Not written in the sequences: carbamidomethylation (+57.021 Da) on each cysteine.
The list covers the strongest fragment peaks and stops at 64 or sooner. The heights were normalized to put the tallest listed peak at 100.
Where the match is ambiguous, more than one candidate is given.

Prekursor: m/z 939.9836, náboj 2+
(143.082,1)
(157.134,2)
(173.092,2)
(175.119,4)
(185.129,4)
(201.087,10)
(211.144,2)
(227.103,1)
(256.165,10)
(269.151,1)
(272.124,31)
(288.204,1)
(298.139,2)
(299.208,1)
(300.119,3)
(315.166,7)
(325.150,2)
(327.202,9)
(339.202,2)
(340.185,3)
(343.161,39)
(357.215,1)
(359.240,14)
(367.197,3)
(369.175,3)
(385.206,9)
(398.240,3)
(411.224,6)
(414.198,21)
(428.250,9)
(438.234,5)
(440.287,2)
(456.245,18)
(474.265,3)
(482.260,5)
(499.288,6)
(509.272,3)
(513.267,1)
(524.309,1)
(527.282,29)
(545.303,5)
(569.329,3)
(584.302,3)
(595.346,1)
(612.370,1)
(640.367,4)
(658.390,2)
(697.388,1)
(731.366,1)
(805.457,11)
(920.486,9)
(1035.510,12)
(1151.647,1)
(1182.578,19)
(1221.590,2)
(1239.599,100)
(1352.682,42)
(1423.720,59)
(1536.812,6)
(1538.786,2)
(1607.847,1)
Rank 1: AEAAIAIGFDDFIADALR
Confidence: 0.99
Calculated mass: 1877.9523 Da
Precursor error: +0.2 ppm
Intensity explained: 87%
Cleavages seen: 16 of 17
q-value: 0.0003
Species: Arabidopsis thaliana
Precursor neutral mass: 1877.953 Da
Fragment matches:
- 143.08: int AA
- 157.13: int AI-28
- 173.09: a(2)
- 175.12: y(1)
- 185.13: int AI
- 201.09: b(2)
- 256.17: int AAI
- 272.12: b(3)
- 288.20: y(2)
- 315.17: a(4)
- 325.15: b(4)-18
- 327.20: int AAIA
- 343.16: b(4)
- 359.24: y(3)
- 385.21: int EAAI
- 428.25: a(5)
- 438.23: b(5)-18
- 456.25: b(5)
- 474.27: y(4)
- 499.29: a(6)
- 509.27: b(6)-18
- 527.28: b(6)
- 545.30: y(5)
- 612.37: a(7)
- 640.37: b(7)
- 658.39: y(6)
- 697.39: b(8)
- 805.46: y(7)
- 920.49: y(8)
- 1035.51: y(9)
- 1182.58: y(10)
- 1239.60: y(11)
- 1352.68: y(12)
- 1423.72: y(13)
- 1536.81: y(14)
- 1607.85: y(15)

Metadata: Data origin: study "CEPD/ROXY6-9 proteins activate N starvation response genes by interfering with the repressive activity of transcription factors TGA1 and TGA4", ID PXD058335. Taxonomy: Arabidopsis thaliana. Experimental condition: strain: Col-0; material: root; treatment: biotin 150 µM, 1 h; extract: streptavidin pull-down of biotinylated proteins. Proteins were digested with trypsin. For these measurements the instrument was Q Exactive HF. Fragments with a clear isotope pattern were recalculated as singly charged ions.